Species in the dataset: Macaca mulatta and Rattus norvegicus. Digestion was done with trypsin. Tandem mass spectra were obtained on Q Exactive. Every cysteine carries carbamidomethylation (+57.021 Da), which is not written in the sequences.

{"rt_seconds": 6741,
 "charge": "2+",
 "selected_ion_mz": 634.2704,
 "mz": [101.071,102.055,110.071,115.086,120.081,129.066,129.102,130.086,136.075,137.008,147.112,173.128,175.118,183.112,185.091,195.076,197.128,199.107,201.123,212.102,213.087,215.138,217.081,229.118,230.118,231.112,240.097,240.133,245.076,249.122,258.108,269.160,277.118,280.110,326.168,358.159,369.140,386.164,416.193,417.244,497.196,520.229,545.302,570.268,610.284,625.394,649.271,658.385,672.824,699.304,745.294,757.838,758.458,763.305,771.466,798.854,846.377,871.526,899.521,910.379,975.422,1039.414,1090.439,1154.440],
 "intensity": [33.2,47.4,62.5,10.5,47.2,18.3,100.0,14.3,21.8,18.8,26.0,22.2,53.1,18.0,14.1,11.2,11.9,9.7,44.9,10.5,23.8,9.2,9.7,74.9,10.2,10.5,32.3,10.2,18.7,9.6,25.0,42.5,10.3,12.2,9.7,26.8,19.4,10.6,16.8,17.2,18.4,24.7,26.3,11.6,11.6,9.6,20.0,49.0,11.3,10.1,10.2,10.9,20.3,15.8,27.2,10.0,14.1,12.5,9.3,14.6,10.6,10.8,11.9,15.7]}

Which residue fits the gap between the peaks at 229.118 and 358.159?
It works out to 129.041, which fits glutamate (E) (residue mass 129.043).

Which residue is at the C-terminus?
That is leucine or isoleucine (L/I).

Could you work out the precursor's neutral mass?
That works out to 1266.526 Da: (m/z − 1.00728) × 2.

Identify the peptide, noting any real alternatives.
1) IDEFESMM[+15.9949]HL - 95%

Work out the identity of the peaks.
269.16 = y2, 416.19 = y3, 763.31 = y6, 910.38 = y7, 1039.41 = y8, 1154.44 = y9, 229.12 = b2, 358.16 = b3, 570.27 = y5-CH4SO, 745.29 = y6-H2O, 846.38 = y7-CH4SO, 975.42 = y8-CH4SO, 1090.44 = y9-CH4SO, 201.12 = a2, 102.06 = Imm-E, 110.07 = Imm-H, 120.08 = Imm-F

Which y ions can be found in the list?
y2, y3, y6, y7, y8 and y9.

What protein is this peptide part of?
Ermin (Ermn, Q5RJL0, Rattus norvegicus), residues 273 to 282 (other genes whose proteins hold it: 2).

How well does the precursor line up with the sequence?
Theoretical m/z 634.2703; mass error +0.1 ppm.